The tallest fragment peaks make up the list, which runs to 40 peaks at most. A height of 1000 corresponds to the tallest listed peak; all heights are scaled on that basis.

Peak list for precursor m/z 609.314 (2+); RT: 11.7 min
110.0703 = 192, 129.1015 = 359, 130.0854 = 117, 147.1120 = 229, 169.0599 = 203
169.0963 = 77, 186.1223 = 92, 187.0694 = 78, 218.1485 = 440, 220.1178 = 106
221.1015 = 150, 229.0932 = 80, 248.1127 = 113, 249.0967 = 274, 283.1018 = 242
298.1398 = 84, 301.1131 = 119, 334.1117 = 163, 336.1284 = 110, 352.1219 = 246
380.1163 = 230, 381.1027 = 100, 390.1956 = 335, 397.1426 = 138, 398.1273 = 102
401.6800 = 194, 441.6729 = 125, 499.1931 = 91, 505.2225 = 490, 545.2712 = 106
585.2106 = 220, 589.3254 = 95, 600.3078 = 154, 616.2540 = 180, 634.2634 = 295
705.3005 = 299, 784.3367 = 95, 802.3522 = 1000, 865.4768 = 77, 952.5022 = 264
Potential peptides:
1) QHSYIEQGKK	0.90
Formula: C53H84N16O17 | Explained intensity: 26% | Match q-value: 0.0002 | Precursor neutral mass: 1216.613 Da | Order taken from the database: Q1-H2, Y4-I5, E6-K9
Peak annotations: 147.1120 is y1; 589.3254 is y5; 865.4768 is y7; 952.5022 is y8; 129.1015 is y1-H2O; 130.0854 is y1-NH3; 248.1127 is b2-H2O; 249.0967 is b2-NH3; 336.1284 is b3-NH3; 499.1931 is b4-NH3; 600.3078 is prec-H2O²⁺; 110.0703 is immonium H

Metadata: Source organism: Homo sapiens. Experimental condition: strain: A549; material: cell lysate immunoprecipitate; extract: anti-FLAG immunoprecipitation. The digestion used trypsin. The measurements used Orbitrap Exploris 480 as the mass spectrometer and HCD for fragmentation.